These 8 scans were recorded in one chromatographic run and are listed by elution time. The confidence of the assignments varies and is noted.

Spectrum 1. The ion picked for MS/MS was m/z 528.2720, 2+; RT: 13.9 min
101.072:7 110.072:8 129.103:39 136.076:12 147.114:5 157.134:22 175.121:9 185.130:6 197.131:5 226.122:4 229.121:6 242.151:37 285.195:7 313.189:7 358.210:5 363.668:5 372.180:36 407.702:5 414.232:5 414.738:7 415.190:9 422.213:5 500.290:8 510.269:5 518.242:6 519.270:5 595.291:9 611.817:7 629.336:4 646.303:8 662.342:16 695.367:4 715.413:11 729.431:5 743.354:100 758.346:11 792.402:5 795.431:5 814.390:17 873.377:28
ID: AGLAPQMRPD - 80%; else something else - 20%
What each peak is: a2 (101.072); internal LA-CO (157.134); internal LA (185.130); internal PQ (226.122); b3 (242.151); a4 (285.195); b4 (313.189); y6-NH3++ (363.668); y6++ (372.180); y7++ (407.702); y4 (518.242); parent-H2O++ (519.270); y5 (646.303); y6 (743.354); y7 (814.390)

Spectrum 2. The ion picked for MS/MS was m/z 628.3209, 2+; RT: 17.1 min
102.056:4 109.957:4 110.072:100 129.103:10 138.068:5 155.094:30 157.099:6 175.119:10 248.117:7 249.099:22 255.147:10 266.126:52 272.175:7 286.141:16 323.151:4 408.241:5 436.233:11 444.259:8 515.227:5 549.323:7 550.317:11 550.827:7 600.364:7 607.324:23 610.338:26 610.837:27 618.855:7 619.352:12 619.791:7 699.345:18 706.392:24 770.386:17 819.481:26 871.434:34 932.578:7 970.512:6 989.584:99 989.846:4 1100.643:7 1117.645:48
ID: VGEVTAALN[Ammonia-loss]GEGR - 70%; else something else - 30%
What each peak is: immonium E (102.056); a2 (129.103); b2 (157.099); y1 (175.119); b3 (286.141); y5 (515.227); y7 (699.345); y8 (770.386); y9 (871.434); y10 (970.512)

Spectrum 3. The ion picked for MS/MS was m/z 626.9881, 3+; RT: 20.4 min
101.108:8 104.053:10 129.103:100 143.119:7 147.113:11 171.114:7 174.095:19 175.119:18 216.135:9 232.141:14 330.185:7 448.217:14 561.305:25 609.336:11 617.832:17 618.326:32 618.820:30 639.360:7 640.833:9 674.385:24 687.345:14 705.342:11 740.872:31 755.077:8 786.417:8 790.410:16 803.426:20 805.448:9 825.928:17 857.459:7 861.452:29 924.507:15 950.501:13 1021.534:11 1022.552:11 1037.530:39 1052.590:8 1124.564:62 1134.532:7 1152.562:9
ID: DGEQTAGVVFSNQEKLR as its M+1 isotope - 60%; else something else - 40%
What each peak is: immonium K (101.108); y1 (175.119); y12++ (674.385); y7-NH3 (857.459); y8 (1021.534)

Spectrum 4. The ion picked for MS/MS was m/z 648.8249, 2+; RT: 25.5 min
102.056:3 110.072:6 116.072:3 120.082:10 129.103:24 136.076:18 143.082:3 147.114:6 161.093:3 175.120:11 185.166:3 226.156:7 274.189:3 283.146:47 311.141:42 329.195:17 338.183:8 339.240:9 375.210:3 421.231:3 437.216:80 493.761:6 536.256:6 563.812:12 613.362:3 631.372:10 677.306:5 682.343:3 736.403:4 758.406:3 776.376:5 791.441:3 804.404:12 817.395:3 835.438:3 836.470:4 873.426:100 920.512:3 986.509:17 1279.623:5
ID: YFIPVH[Oxidation]GEYR - 70%; else something else - 30%
What each peak is: immonium E (102.056); immonium H (110.072); immonium F (120.082); immonium Y (136.076); y1 (175.120); a2 (283.146); b2 (311.141); y2 (338.183); y7++ (437.216); y8++ (493.761); y5 (677.306); y6 (776.376); y7 (873.426); y8 (986.509)

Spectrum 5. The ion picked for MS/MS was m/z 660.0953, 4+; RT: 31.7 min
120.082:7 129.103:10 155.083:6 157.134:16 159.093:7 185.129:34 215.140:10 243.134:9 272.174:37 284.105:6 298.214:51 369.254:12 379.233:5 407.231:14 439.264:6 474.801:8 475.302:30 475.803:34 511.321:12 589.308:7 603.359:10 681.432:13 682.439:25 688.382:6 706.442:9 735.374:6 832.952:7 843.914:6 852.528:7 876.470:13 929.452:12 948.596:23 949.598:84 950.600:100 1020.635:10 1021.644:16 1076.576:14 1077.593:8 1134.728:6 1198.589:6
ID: WNPDILIVTDPTEVKEVYHDPR as its M+1 isotope - 40%; else something else - 60%
What each peak is: immonium W (159.093); y2 (272.174); b2-NH3 (284.105); y12++ (735.374)

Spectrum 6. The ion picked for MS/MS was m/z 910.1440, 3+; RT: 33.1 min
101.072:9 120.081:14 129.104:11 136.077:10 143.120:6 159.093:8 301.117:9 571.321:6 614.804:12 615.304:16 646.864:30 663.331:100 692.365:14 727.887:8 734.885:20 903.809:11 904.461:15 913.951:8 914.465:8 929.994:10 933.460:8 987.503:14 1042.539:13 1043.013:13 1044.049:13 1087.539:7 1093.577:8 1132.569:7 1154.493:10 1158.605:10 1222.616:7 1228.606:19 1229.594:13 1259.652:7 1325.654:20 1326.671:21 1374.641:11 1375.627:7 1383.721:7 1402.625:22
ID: GDQIEVLDGSFLAPGSRPN[Deamidated]GEVTALGK - 55%; else something else - 45%
What each peak is: immonium Q (101.072); immonium F (120.081); y1-H2O (129.104); b3 (301.117); y14++ (692.365); y15++ (727.887); parent-NH3+++ (904.461); y19++ (929.994); y20++ (987.503); y21++ (1044.049); y22++ (1093.577); y14 (1383.721)

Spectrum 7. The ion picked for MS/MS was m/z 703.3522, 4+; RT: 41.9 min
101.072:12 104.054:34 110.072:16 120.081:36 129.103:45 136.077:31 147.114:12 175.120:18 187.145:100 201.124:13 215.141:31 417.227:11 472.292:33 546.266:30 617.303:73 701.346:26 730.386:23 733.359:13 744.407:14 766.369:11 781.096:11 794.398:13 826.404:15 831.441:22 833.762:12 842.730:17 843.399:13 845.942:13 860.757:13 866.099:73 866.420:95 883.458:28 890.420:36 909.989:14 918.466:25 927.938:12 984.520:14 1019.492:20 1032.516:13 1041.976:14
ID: TLADISKDLGEAMPGLEISTIAENQR with a potassium ion in place of a proton (+37.956 Da) (unlocalised) - 40%; else something else - 60%
What each peak is: immonium Q (101.072); immonium M (104.054); y1 (175.120); a2 (187.145); internal IS (201.124); b2 (215.141); y3 (417.227); y4 (546.266); y5 (617.303); y6 (730.386); y13++ (733.359); y21+++ (766.369); y7 (831.441); y24+++ (866.099); b17++ (890.420); y8 (918.466)

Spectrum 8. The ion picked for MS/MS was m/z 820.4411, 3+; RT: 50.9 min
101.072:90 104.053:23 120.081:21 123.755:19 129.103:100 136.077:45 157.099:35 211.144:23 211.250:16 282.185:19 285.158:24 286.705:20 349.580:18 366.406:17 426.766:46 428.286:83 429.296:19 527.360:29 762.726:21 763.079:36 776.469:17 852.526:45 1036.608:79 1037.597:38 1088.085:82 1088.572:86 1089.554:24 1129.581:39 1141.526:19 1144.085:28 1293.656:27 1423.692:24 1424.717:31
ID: GVQPLLDAVVDYMPSPLDVPAIK with a sodium ion in place of a proton (+21.982 Da); the site is not settled - 40%; else something else - 60%
What each peak is: immonium Q (101.072); immonium M (104.053); a2 (129.103); immonium Y (136.077); b2 (157.099); internal PL (211.144); internal PAI (282.185); b3 (285.158); y8++ (426.766); y4 (428.286); y5 (527.360); y8 (852.526); y10 (1036.608); y20++ (1088.085); b11 (1129.581); b13 (1423.692)

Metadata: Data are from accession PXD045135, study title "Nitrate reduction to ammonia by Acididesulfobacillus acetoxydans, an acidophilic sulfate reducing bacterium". Taxon: Acididesulfobacillus acetoxydans. Sample conditions: strain: DSM 29876; material: cells; medium: anoxic basal medium with glycerol and yeast extract; time: mid-exponential phase; treatment: nitrate as electron acceptor (20 mM nitrate). The proteins had been digested by trypsin. Data were collected with HCD fragmentation on Orbitrap Exploris 480.